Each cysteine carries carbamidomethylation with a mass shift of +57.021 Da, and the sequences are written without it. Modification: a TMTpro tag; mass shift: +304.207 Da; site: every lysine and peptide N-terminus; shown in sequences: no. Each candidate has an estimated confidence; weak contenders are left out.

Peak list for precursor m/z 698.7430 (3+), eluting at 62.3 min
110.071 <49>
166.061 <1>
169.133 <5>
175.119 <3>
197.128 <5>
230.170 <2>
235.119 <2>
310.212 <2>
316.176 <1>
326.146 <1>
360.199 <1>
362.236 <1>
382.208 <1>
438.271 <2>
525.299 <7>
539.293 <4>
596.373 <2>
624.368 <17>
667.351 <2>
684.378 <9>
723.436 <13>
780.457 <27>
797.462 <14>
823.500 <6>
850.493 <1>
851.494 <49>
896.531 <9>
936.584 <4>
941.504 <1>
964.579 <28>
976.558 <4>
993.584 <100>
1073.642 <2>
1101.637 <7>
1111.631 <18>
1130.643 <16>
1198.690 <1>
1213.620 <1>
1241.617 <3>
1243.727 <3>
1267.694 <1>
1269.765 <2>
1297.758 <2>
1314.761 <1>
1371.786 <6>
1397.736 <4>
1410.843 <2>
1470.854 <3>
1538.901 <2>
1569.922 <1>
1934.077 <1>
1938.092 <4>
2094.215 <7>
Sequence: GYVVGAIHPVIQPVGQR (0.99)
Mods: only the fixed ones
Formula: C90[13C]7H157N25[15N]2O24
Calculated mass: 2093.2070 Da
Intensity explained: 91%
Bonds covered: 14 of 16
Observed mass: 2093.207 Da
Order not fixed by the main ion series: P13-V14, G15-Q16
Labelled peaks:
110.071 <49> immonium H
166.061 <1> ?
169.133 <5> int(PV-CO)
175.119 <3> y1
197.128 <5> int(PV)
230.170 <2> ?
235.119 <2> int(HP)
310.212 <2> int(PVI)
316.176 <1> ?
326.146 <1> ?
360.199 <1> y3
362.236 <1> b1
382.208 <1> int(QPVG)
438.271 <2> int(PVIQ)
525.299 <7> b2
539.293 <4> y5-NH3
596.373 <2> a3
624.368 <17> b3
667.351 <2> y6-NH3
684.378 <9> y6
723.436 <13> b4
780.457 <27> b5
797.462 <14> y7
823.500 <6> a6
850.493 <1> ?
851.494 <49> b6
896.531 <9> y8
936.584 <4> a7
941.504 <1> ?
964.579 <28> b7
976.558 <4> y9-NH3
993.584 <100> y9
1073.642 <2> a8
1101.637 <7> b8
1111.631 <18> ?
1130.643 <16> y10
1198.690 <1> b9
1213.620 <1> ?
1241.617 <3> ?
1243.727 <3> y11
1267.694 <1> ?
1269.765 <2> a10
1297.758 <2> b10
1314.761 <1> y12
1371.786 <6> y13
1397.736 <4> ?
1410.843 <2> b11
1470.854 <3> y14
1538.901 <2> b12
1569.922 <1> y15
1934.077 <1> ?
1938.092 <4> ?
2094.215 <7> parent

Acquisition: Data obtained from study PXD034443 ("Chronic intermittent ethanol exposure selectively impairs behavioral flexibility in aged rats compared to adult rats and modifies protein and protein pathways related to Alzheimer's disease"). Source organism: Rattus norvegicus. Recorded for this sample: material: hippocampus; time: young adult (8 weeks old at start); tmt mix: ethanol gavage and water gavage rats; fraction: 14. Protease for the digest: trypsin. Measurements were performed with Q Exactive HF as the instrument.